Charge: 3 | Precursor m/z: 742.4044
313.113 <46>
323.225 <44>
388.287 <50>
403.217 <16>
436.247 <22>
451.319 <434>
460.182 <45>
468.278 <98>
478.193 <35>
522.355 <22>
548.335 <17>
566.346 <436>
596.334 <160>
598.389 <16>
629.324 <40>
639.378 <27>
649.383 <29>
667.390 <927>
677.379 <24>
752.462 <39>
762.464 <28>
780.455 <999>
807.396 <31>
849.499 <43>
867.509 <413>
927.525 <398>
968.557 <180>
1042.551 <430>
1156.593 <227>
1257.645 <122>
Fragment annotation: y_1+ = 451.319, y_2+ = 566.346, y_3+ = 667.390, y_5+ = 867.509, y_6+ = 968.557, b_1+ = 468.278, b_2+ = 596.334, b_4+ = 780.455, b_5+ = 927.525, b_6+ = 1042.551, b_7+ = 1156.593, b_8+ = 1257.645, y_2-H2O+ = 548.335, y_3-H2O+ = 649.383, y_4-H2O+ = 762.464, y_5-H2O+ = 849.499, a_3+ = 639.378, a_4+ = 752.462, internal-TTSL = 403.217, internal-FDNT = 478.193
Peptide: [TMTpro]-YQAIFDNTTSLTDK[TMTpro]
Confidence: 99%
Other candidates: none
Chemical formula: C87[13C]14H159N19[15N]4O32; Calculated mass: 2224.1873 Da; Error: +1.8 ppm; Intensity explained: 94%; Backbone bonds with an ion: 11 of 13; Protein: Receptor-interacting serine/threonine-protein kinase 1 (RIPK1, Q13546); Organism: Homo sapiens; Precursor neutral mass: 2224.191 Da; Order not fixed by the main ion series: A3-I4, S10-L11

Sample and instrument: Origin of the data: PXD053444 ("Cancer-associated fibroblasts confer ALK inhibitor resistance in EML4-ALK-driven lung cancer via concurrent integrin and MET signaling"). The material is from Homo sapiens. Conditions of this sample: run type: fraction series; extract: whole proteome (no phospho-enrichment); tmt channels: vehicle (DMSO) or ALK inhibitor (AL1), monoculture or coculture with fibroblasts, 4 replicates each; fraction: 17. Proteins were subjected to digestion with trypsin. Recorded on Q Exactive.